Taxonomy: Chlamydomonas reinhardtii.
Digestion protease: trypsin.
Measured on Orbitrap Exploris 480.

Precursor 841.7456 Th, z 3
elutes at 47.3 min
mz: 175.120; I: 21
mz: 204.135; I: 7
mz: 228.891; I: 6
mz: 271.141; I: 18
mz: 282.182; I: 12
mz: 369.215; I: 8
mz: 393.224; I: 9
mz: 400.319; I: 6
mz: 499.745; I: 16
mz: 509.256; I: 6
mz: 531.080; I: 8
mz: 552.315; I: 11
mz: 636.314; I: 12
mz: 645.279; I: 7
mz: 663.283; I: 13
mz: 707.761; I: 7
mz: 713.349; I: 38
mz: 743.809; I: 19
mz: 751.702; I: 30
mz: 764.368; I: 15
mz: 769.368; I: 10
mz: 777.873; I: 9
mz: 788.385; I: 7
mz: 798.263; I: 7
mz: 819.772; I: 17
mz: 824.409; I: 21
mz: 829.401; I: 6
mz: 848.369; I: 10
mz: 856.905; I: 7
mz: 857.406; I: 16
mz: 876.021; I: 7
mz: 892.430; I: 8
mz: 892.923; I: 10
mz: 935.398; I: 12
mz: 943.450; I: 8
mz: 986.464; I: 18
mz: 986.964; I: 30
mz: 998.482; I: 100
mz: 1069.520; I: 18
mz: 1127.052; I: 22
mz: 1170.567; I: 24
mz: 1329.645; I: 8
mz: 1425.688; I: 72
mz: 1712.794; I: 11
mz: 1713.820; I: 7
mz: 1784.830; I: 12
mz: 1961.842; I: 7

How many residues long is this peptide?
25 residues long.

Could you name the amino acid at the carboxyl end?
R (arginine).

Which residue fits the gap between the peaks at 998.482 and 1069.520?
The gap amounts to 71.038; the matching residue is alanine (A) at residue mass 71.037.

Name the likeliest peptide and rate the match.
AAQPALSTAGTEPSATAPHQQDFAR
Est. probability: 99%

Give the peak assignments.
y1 175.12, b3 271.14, internal PAL 282.18, internal PALS 369.22, y3 393.22, y8(2+) 499.75, b6 552.32, y5 636.31, y13(2+) 713.35, y22(3+) 751.70, y6 764.37, y14(2+) 777.87, y16(2+) 856.91, y17(2+) 892.43, y19(2+) 986.46, y19(2+) iso1 986.96, y8 998.48, y9 1069.52, y22(2+) 1127.05, y10 1170.57, y13 1425.69, y16 1712.79